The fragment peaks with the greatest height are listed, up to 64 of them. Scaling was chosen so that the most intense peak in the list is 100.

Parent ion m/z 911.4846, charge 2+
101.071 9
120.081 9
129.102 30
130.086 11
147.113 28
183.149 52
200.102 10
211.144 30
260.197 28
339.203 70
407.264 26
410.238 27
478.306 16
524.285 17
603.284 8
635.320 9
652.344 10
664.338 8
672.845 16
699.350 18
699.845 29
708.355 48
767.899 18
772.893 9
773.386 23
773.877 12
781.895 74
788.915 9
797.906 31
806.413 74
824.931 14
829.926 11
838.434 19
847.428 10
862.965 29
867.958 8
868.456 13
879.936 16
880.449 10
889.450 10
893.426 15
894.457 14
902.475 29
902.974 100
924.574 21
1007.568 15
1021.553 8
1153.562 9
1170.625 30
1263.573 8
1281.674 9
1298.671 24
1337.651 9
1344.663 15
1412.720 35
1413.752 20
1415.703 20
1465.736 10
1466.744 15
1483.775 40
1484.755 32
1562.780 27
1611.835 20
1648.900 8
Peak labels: y1+ +K 147.113 | y2+ +I 260.197 | y3+ +F 407.264 | y4+ +A 478.306 | y9+ 1007.568 | y10+ +Y 1170.625 | y11+ +Q 1298.671 | y12+ +N 1412.720 | y13+ +A 1483.775 | y14+ +Q 1611.835 | y14++ 806.413 | y15++ +I 862.965 | b2+ +PI 211.144 | b3+ +Q 339.203 | b4+ +A 410.238 | b5+ +N 524.285 | b6+ +Q 652.344 | b12+ 1344.663 | b12++ 672.845 | b13+ +A 1415.703 | b13++ 708.355 | b14+ +F 1562.780 | b14++ 781.895 | b15++ +I 838.434 | y1-H2O+ 129.102 | y1-NH3+ 130.086 | y11-NH3+ 1281.674 | y13-H2O+ 1465.736 | y13-NH3+ 1466.744 | y14-NH3++ 797.906 | b6-NH3+ 635.320 | b13-H2O++ 699.350 | b13-NH3++ 699.845 | b14-H2O++ 772.893 | b14-NH3++ 773.386 | b15-NH3++ 829.926 | a2+ 183.149 | precursor-H2O++ 902.475 | precursor-NH3++ 902.974 | int. QA 200.102 | imm(Q) 101.071 | imm(F) 120.081
Assignment: PIQANQYNSRATAFIK, 0.99
PTMs: none; Elemental formula: C81H128N24O24; Theoretical neutral mass: 1820.9533 Da; Precursor mass error: +0.7 ppm; Measured neutral mass: 1820.955 Da

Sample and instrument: Recorded for this sample: run type: standard. The fragmentation method was HCD. The sample consists of synthetic peptides.